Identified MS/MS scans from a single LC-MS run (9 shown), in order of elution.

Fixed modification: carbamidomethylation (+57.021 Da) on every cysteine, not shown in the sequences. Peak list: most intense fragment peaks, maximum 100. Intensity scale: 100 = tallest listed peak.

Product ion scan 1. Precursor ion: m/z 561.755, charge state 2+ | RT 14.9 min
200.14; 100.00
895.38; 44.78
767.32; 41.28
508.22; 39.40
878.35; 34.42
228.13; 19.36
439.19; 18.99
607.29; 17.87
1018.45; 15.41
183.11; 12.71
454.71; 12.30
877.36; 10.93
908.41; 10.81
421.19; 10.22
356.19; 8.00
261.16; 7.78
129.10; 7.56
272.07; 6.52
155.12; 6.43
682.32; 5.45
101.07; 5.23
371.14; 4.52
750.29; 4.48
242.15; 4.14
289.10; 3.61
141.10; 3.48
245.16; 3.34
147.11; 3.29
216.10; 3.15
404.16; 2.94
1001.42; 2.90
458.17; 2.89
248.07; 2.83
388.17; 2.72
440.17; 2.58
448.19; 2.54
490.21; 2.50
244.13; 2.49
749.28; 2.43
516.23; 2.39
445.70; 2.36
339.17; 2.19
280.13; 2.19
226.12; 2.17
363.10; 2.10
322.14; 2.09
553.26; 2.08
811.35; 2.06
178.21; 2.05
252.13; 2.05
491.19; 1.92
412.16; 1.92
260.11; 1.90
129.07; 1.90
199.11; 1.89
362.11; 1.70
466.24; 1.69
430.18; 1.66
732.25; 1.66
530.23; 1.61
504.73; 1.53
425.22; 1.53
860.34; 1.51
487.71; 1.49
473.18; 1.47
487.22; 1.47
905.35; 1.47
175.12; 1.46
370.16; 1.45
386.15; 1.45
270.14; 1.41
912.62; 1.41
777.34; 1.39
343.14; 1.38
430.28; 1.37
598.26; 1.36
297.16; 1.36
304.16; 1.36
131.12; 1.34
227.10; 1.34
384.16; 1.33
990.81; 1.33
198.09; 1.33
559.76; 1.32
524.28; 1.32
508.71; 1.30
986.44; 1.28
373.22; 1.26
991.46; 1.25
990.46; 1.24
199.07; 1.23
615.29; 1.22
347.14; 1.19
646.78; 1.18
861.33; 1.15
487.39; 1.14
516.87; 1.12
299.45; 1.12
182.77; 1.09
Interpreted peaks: 147.11 y1+; 261.16 y2+; 421.19 y3+; 508.22 y4+; 607.29 y5+; 767.32 y6+; 384.16 y6++; 895.38 y7+; 448.19 y7++; 504.73 y8++; 228.13 b2+; 356.19 b3+; 516.23 b4+; 615.29 b5+; 129.10 y1-H2O+; 244.13 y2-NH3+; 404.16 y3-NH3+; 490.21 y4-H2O+; 491.19 y4-NH3+; 750.29 y6-NH3+; 877.36 y7-H2O+; 878.35 y7-NH3+; 439.19 y7-H2O++; 339.17 b3-NH3+; 598.26 b5-NH3+; 200.14 a2+; 242.15 int(IQ); 248.07 int(SC); 260.11 int(CV); 289.10 int(QC); 347.14 int(CVS); 362.11 int(SCN); 388.17 int(QCV); 101.07 imm(Q)
Candidate: NIQCVSCNK (high, 99%)
Chemical formula: C43H75N15O16S2; Calculated mass: 1121.4958 Da; Stretches of unproven order: none

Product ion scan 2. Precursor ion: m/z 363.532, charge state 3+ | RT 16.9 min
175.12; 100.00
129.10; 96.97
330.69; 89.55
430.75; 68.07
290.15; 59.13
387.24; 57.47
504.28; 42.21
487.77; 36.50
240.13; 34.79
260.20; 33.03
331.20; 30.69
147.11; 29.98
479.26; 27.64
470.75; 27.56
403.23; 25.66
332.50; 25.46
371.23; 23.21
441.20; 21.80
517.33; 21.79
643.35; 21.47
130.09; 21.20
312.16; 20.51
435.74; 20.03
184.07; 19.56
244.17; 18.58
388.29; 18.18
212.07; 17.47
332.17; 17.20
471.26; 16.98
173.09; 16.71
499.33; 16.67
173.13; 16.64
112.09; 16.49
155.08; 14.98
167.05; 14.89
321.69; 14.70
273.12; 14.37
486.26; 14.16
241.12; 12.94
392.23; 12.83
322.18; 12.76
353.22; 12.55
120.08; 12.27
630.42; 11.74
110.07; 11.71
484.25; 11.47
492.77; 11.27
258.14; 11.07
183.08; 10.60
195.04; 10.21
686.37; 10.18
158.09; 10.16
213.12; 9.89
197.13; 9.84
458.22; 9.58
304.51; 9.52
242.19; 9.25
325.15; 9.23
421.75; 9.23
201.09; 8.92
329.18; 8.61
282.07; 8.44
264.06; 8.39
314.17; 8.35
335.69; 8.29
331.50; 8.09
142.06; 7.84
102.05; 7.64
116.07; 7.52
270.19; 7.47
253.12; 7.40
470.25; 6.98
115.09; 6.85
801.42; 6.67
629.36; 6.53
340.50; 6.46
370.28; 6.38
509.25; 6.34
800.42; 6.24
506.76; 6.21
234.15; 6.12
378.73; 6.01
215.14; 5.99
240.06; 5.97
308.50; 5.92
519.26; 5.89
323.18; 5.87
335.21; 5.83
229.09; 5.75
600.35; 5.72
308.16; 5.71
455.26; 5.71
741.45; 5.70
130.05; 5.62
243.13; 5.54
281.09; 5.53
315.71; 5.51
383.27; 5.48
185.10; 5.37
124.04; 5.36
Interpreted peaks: 175.12 y1+; 290.15 y2+; 403.23 y3+; 504.28 y4+; 330.69 y5++; 387.24 y6++; 430.75 y7++; 487.77 y8++; 229.09 b2+; 158.09 y1-NH3+; 273.12 y2-NH3+; 486.26 y4-H2O+; 643.35 y5-NH3+; 321.69 y5-H2O++; 322.18 y5-NH3++; 378.73 y6-NH3++; 421.75 y7-H2O++; 479.26 y8-NH3++; 212.07 b2-NH3+; 112.09 imm(R-NH3)
Candidate: NNSIRTLDR (high, 99%)
Chemical formula: C43H77N17O16; Calculated mass: 1087.5734 Da; Stretches of unproven order: none

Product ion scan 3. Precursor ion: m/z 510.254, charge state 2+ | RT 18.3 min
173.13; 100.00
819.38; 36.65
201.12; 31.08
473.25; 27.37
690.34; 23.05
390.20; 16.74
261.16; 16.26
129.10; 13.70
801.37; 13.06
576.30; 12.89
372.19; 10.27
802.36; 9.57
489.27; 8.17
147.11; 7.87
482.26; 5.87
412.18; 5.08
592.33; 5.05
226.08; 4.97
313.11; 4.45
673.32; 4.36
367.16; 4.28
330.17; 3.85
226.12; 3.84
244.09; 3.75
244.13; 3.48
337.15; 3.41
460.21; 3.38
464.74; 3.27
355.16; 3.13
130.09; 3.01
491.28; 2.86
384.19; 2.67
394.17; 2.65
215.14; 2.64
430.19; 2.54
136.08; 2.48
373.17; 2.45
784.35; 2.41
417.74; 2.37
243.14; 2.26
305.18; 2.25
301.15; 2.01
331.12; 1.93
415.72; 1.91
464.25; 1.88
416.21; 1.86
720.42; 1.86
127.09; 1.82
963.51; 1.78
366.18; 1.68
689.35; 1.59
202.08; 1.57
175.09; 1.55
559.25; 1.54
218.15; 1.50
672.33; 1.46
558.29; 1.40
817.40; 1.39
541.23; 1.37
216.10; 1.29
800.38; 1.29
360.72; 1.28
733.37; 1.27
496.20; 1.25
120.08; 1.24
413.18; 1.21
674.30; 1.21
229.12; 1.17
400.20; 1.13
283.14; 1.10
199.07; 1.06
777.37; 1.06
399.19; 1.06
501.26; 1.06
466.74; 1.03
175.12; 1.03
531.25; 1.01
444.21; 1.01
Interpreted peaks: 147.11 y1+; 261.16 y2+; 390.20 y3+; 489.27 y4+; 576.30 y5+; 690.34 y6+; 819.38 y7+; 466.74 y8++; 201.12 b2+; 330.17 b3+; 444.21 b4+; 129.10 y1-H2O+; 130.09 y1-NH3+; 244.13 y2-NH3+; 372.19 y3-H2O+; 373.17 y3-NH3+; 558.29 y5-H2O+; 672.33 y6-H2O+; 673.32 y6-NH3+; 801.37 y7-H2O+; 802.36 y7-NH3+; 173.13 a2+; 416.21 a4+; 202.08 int(NS); 216.10 int(EN-CO); 226.08 int(EN-H2O); 229.12 int(VE); 244.09 int(EN); 283.14 int(NSV-H2O); 301.15 int(NSV); 313.11 int(ENS-H2O); 331.12 int(ENS); 430.19 int(ENSV)
Candidate: SLENSVENK (high, 99%)
Chemical formula: C41H70N12O18; Calculated mass: 1018.4931 Da; Stretches of unproven order: none

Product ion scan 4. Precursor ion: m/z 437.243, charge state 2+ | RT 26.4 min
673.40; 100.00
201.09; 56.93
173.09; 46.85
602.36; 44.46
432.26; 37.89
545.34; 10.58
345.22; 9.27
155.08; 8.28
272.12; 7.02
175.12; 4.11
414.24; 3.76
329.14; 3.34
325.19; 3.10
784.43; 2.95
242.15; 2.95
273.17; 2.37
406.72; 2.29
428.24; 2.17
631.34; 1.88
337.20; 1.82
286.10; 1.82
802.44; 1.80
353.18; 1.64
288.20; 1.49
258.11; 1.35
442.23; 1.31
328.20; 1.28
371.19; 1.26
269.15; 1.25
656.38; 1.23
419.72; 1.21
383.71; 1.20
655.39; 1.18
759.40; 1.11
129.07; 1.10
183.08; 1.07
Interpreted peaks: 175.12 y1+; 288.20 y2+; 345.22 y3+; 432.26 y4+; 545.34 y5+; 273.17 y5++; 602.36 y6+; 673.40 y7+; 337.20 y7++; 802.44 y8+; 201.09 b2+; 272.12 b3+; 329.14 b4+; 442.23 b5+; 328.20 y3-NH3+; 655.39 y7-H2O+; 656.38 y7-NH3+; 784.43 y8-H2O+; 183.08 b2-H2O+; 173.09 a2+; 414.24 a5+; 428.24 prec-H2O++; 129.07 int(AG); 242.15 int(AGL); 258.11 int(EAG); 371.19 int(EAGL)
Candidate: AEAGLSGLR (high, 99%)
Chemical formula: C36H64N12O13; Calculated mass: 872.4716 Da; Stretches of unproven order: none

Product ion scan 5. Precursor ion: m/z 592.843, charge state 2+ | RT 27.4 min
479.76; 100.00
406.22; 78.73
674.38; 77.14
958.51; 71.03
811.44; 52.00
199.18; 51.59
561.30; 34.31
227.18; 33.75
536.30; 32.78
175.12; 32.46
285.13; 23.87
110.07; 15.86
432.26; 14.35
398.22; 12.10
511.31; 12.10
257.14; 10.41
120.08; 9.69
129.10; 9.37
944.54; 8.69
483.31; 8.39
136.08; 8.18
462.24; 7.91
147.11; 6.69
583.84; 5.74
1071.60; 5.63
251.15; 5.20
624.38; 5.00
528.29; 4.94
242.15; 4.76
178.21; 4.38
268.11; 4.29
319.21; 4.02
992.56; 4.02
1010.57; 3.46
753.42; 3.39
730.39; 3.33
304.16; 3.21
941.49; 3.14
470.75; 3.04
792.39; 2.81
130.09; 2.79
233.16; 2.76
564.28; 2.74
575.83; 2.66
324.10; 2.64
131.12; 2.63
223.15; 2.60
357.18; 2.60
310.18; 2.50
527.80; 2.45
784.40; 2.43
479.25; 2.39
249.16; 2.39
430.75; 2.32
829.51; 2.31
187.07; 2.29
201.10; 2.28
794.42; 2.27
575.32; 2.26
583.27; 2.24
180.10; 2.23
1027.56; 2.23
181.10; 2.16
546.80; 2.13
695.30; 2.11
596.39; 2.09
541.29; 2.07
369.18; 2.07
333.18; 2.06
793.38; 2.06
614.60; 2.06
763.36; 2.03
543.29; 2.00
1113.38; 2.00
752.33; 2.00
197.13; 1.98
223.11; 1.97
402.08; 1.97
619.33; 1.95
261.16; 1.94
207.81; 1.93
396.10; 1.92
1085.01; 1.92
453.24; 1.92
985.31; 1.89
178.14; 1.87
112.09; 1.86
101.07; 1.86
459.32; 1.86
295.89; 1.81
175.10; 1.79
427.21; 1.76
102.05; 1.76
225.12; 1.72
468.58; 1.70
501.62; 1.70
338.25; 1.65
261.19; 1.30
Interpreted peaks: 175.12 y1+; 304.16 y2+; 432.26 y3+; 561.30 y4+; 674.38 y5+; 811.44 y6+; 406.22 y6++; 958.51 y7+; 479.76 y7++; 1071.60 y8+; 536.30 y8++; 227.18 b2+; 511.31 b4+; 624.38 b5+; 1010.57 b8+; 543.29 y4-H2O+; 794.42 y6-NH3+; 470.75 y7-H2O++; 992.56 b8-H2O+; 199.18 a2+; 483.31 a4+; 596.39 a5+; 583.84 prec-H2O++; 223.15 int(HL-CO); 233.16 int(IF-CO); 251.15 int(HL); 257.14 int(FH-CO); 261.16 int(IF); 285.13 int(FH); 398.22 int(IFH); 102.05 imm(E); 110.07 imm(H); 112.09 imm(R-NH3); 120.08 imm(F)
Candidate: IIFHLEKER (high, 99%)
Chemical formula: C55H89N15O14; Calculated mass: 1183.6713 Da; Stretches of unproven order: none

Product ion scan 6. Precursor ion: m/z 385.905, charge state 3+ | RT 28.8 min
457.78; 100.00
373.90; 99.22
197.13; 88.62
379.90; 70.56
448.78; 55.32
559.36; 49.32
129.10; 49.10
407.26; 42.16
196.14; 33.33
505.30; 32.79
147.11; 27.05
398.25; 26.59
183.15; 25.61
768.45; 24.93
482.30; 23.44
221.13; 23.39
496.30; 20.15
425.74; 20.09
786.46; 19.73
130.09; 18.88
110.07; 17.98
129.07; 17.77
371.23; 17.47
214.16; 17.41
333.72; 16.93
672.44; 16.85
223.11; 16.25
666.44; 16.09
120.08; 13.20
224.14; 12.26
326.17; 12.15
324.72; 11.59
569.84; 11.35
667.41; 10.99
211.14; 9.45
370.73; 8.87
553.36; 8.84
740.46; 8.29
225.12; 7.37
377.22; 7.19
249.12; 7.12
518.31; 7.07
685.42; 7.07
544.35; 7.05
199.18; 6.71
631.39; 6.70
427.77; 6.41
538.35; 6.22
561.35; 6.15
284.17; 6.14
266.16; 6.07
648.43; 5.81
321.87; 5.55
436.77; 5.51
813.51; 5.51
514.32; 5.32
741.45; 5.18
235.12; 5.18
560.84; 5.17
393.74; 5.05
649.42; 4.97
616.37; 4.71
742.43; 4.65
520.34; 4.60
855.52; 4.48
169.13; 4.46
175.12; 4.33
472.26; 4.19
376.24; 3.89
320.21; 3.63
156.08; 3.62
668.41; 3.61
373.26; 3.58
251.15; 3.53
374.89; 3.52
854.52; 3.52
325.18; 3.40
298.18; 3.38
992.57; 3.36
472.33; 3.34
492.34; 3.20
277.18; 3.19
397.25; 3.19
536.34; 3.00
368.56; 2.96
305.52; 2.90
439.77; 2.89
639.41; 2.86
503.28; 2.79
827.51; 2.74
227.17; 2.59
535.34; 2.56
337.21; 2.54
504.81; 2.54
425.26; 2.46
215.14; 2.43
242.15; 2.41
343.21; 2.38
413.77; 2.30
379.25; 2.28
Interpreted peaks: 147.11 y1+; 284.17 y2+; 397.25 y3+; 553.36 y4+; 277.18 y4++; 666.44 y5+; 333.72 y5++; 813.51 y6+; 407.26 y6++; 457.78 y7++; 305.52 y7+++; 514.32 y8++; 242.15 b2+; 436.77 b7++; 505.30 b8++; 129.10 y1-H2O+; 130.09 y1-NH3+; 266.16 y2-H2O+; 379.25 y3-H2O+; 535.34 y4-H2O+; 536.34 y4-NH3+; 649.42 y5-NH3+; 448.78 y7-H2O++; 224.14 b2-H2O+; 225.12 b2-NH3+; 326.17 b3-NH3+; 472.26 b4-H2O+; 742.43 b6-NH3+; 371.23 b6-H2O++; 854.52 b7-H2O+; 427.77 b7-H2O++; 992.57 b8-NH3+; 496.30 b8-H2O++; 214.16 a2+; 379.90 prec-H2O+++; 197.13 int(IT-H2O); 215.14 int(IT); 221.13 int(TF-CO); 249.12 int(TF); 251.15 int(IH); 518.31 int(TFIR); 520.34 int(IRIH); 110.07 imm(H); 120.08 imm(F)
Candidate: QITFIRIHK (high, 99%)
Chemical formula: C54H90N16O12; Calculated mass: 1154.6924 Da; Stretches of unproven order: none

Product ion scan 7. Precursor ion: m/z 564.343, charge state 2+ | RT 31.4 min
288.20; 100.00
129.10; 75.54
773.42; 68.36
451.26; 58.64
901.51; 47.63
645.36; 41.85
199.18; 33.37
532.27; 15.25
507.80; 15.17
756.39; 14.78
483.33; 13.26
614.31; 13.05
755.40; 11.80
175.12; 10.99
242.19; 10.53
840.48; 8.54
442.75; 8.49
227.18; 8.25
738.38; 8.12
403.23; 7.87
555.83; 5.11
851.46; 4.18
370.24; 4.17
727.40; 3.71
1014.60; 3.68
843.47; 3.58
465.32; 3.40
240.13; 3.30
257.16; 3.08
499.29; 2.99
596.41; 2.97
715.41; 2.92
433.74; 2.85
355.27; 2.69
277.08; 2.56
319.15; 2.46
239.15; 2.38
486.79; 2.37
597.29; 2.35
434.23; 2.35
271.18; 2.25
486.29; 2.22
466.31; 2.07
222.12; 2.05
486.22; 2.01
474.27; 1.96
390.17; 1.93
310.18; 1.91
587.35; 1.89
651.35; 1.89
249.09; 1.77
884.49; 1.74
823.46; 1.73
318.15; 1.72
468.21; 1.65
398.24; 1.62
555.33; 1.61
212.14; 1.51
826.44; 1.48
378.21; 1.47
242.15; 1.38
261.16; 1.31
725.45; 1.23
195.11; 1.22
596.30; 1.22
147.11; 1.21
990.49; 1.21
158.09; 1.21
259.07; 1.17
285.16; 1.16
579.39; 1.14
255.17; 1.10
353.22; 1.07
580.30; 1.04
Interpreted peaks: 175.12 y1+; 288.20 y2+; 403.23 y3+; 532.27 y4+; 645.36 y5+; 773.42 y6+; 901.51 y7+; 451.26 y7++; 1014.60 y8+; 507.80 y8++; 227.18 b2+; 355.27 b3+; 483.33 b4+; 596.41 b5+; 725.45 b6+; 840.48 b7+; 158.09 y1-NH3+; 271.18 y2-NH3+; 755.40 y6-H2O+; 756.39 y6-NH3+; 378.21 y6-H2O++; 884.49 y7-NH3+; 442.75 y7-NH3++; 499.29 y8-NH3++; 465.32 b4-H2O+; 466.31 b4-NH3+; 579.39 b5-NH3+; 823.46 b7-NH3+; 199.18 a2+; 555.33 prec-H2O++; 555.83 prec-NH3++; 242.15 int(QL); 242.19 int(LK); 257.16 int(KQ); 370.24 int(LKQ); 486.22 int(QLED)
Candidate: LLKQLEDIR (high, 99%)
Chemical formula: C50H90N14O15; Calculated mass: 1126.6710 Da; Stretches of unproven order: none

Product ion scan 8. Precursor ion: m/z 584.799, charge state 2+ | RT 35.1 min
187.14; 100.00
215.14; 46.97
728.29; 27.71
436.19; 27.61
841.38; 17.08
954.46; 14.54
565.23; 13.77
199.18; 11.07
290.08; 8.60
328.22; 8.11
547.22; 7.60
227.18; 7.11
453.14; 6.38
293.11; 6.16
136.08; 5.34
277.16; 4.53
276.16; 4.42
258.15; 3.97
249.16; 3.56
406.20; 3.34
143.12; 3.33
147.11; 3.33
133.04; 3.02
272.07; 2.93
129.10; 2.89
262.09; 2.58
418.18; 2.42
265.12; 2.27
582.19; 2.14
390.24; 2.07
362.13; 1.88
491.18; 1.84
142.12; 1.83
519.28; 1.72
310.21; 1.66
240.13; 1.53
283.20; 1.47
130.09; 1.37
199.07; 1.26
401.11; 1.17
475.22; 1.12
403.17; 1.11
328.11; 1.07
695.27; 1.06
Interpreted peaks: 147.11 y1+; 276.16 y2+; 436.19 y3+; 565.23 y4+; 728.29 y5+; 841.38 y6+; 954.46 y7+; 215.14 b2+; 328.22 b3+; 129.10 y1-H2O+; 130.09 y1-NH3+; 258.15 y2-H2O+; 418.18 y3-H2O+; 547.22 y4-H2O+; 310.21 b3-H2O+; 187.14 a2+; 199.18 int(LL-CO); 227.18 int(LL); 249.16 int(LY-CO); 262.09 int(EC-CO); 265.12 int(YE-CO); 272.07 int(EC-H2O); 277.16 int(LY); 290.08 int(EC); 293.11 int(YE); 390.24 int(LLY); 406.20 int(LYE); 453.14 int(YEC); 519.28 int(LLYE); 582.19 int(YECE); 133.04 imm(C(cam)); 136.08 imm(Y)
Candidate: TLLLYECEK (high, 99%)
Chemical formula: C52H85N11O17S; Calculated mass: 1167.5846 Da; Stretches of unproven order: T1-L2

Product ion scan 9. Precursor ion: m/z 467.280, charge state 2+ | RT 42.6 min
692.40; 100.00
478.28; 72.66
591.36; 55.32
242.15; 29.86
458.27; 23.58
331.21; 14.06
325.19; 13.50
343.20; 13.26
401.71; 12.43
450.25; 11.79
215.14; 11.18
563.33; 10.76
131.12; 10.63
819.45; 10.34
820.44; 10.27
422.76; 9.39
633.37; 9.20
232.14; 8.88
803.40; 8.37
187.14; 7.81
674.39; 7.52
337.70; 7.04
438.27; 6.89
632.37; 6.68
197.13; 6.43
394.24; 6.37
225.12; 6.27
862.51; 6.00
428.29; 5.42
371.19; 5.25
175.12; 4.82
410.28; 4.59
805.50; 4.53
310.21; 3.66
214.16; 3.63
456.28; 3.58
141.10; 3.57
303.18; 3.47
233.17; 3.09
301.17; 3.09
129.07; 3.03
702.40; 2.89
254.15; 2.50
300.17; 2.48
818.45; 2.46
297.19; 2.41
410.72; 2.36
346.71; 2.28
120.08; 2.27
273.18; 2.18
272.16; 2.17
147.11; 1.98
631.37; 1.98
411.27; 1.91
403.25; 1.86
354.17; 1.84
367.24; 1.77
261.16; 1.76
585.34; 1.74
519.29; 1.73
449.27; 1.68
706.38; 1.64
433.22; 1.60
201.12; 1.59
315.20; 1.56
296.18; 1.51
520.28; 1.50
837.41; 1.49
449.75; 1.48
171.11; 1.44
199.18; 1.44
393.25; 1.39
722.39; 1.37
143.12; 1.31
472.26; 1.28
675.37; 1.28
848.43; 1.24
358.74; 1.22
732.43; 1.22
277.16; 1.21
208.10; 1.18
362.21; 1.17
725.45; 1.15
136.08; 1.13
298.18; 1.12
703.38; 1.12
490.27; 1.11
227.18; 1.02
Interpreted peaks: 175.12 y1+; 232.14 y2+; 331.21 y3+; 478.28 y4+; 591.36 y5+; 296.18 y5++; 346.71 y6++; 805.50 y7+; 403.25 y7++; 862.51 y8+; 129.07 b2+; 242.15 b3+; 343.20 b4+; 456.28 b5+; 394.24 y7-H2O++; 422.76 y8-H2O++; 325.19 b4-H2O+; 438.27 b5-H2O+; 585.34 b6-H2O+; 214.16 a3+; 315.20 a4+; 428.29 a5+; 458.27 prec-H2O++; 143.12 int(GL-CO); 171.11 int(GL); 187.14 int(LT-CO); 197.13 int(LT-H2O); 215.14 int(LT); 233.17 int(LF-CO); 254.15 int(GLT-H2O); 261.16 int(LF); 272.16 int(GLT); 362.21 int(TLF); 120.08 imm(F)
Candidate: AGLTLFVGR (high, 99%)
Chemical formula: C43H72N12O11; Calculated mass: 932.5444 Da; Stretches of unproven order: none

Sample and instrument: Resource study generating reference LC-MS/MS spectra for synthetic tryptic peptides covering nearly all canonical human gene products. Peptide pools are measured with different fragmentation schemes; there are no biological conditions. Experimental condition: run type: standard. How were the ions fragmented? By HCD. Sample: chemically synthesised peptides.